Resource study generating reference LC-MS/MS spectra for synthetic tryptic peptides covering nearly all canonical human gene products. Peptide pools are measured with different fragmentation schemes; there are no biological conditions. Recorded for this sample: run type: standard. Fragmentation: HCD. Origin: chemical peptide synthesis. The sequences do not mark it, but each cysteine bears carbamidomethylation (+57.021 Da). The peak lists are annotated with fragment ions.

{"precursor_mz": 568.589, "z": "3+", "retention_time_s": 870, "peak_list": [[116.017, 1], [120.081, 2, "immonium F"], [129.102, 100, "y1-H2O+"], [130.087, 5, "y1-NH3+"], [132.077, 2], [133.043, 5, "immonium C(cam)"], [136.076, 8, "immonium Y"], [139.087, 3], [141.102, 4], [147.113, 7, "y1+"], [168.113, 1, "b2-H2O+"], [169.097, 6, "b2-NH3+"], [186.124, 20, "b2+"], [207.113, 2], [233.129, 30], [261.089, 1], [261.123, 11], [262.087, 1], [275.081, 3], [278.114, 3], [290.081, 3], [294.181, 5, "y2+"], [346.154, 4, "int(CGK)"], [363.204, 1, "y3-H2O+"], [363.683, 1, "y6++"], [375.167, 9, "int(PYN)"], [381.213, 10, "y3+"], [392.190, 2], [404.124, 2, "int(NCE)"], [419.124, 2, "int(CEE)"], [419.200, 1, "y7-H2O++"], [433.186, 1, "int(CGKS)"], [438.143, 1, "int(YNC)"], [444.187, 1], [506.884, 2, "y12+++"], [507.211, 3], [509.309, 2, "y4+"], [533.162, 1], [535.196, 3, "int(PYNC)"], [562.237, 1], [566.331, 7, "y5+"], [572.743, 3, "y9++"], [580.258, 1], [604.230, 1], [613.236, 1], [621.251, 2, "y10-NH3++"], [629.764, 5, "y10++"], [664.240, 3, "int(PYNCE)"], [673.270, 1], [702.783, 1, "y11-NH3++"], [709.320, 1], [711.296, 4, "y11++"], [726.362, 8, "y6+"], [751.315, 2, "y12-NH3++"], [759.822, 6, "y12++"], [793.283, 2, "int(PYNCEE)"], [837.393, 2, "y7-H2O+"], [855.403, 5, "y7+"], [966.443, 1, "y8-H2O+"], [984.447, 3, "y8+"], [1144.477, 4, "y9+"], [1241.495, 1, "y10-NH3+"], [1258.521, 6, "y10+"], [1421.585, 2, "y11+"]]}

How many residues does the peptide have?
Number of residues: 14.

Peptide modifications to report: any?
None.

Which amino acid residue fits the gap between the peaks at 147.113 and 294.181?
The gap comes to 147.068. The residue that fits is phenylalanine (F), residue mass 147.068.

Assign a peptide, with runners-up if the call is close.
- GKPYNCEECGKSFK (0.99)